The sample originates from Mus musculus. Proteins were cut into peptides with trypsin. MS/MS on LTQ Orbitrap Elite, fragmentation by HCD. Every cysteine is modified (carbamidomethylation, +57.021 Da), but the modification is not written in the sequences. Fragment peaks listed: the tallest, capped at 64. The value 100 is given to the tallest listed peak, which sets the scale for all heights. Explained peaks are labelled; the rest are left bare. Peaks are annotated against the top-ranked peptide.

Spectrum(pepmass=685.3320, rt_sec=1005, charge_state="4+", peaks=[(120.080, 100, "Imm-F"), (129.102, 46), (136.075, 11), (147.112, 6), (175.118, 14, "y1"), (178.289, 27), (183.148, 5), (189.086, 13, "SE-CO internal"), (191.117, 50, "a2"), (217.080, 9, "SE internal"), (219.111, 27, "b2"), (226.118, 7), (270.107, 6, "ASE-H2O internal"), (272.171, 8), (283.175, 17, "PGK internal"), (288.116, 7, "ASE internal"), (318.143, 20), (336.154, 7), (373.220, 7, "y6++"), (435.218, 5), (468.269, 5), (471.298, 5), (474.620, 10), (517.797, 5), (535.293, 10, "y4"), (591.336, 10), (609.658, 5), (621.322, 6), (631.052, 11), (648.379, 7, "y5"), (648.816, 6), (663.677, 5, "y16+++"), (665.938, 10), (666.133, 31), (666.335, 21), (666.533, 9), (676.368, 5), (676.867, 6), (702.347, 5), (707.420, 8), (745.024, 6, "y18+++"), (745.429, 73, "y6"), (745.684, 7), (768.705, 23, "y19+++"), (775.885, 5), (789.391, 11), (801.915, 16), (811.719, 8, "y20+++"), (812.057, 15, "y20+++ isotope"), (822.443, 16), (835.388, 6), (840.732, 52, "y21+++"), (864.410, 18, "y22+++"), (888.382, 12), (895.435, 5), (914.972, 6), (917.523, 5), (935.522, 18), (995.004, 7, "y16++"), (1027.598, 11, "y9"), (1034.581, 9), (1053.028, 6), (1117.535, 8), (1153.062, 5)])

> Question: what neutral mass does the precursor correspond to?
By the relation M = (m/z − 1.00728) × 4, M is 2737.299 Da.

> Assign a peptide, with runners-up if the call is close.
{"FASEAEDKVREECCPGKPLNVFR": "99%"}

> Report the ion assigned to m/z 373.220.
m/z 373.220: y6++, the last 6 residues (PLNVFR), charge 2+.

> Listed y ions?
y1, y4, y5, y6, y9, y16, y18, y19, y20, y21 and y22.